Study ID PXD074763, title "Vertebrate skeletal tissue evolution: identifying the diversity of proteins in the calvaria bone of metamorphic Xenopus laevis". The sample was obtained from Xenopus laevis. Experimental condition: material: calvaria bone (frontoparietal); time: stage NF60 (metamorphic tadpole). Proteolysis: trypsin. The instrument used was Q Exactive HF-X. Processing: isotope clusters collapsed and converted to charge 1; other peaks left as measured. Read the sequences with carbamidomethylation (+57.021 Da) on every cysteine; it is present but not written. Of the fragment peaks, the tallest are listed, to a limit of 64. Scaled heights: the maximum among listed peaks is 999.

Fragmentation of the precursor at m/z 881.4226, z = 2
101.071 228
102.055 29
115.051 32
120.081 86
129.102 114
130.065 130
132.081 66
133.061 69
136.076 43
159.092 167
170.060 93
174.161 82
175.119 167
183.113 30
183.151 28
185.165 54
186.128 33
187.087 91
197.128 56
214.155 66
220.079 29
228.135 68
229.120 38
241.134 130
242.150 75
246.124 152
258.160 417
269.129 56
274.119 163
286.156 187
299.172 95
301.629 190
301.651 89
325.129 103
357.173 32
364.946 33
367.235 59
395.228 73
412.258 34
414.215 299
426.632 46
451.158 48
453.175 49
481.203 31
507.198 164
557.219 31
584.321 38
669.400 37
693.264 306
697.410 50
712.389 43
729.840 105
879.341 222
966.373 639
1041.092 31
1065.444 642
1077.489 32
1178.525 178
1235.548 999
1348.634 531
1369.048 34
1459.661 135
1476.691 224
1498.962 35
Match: WVQLGIVSWGEGCDR
Confidence: 0.99
Alternatives: nothing close
Modified residues: only the fixed ones | Molecular formula: C78H116N22O23S | Calculated mass: 1760.8304 Da | Share of listed intensity explained: 74% | Residues the ladder does not order: W1-V2, G10-E11, G12-D14
Interpreted peaks:
1235.548,y(11)
1065.444,y(9)
966.373,y(8)
1348.634,y(12)
258.160,a(2)
693.264,y(6)
414.215,b(3)
101.071,imm(Q)
1476.691,y(13)
879.341,y(7)
286.156,b(2)
1178.525,y(10)
159.092,imm(W)
175.119,y(1)
507.198,y(4)
274.119,int SW
246.124,int SW-CO
1459.661,y(13)-NH3
729.840,y(13)-H2O++
299.172,int QLG
242.150,int QL
228.135,int VQ
214.155,int QL-CO
697.410,b(6)
584.321,b(5)
412.258,int QLGI
102.055,imm(E)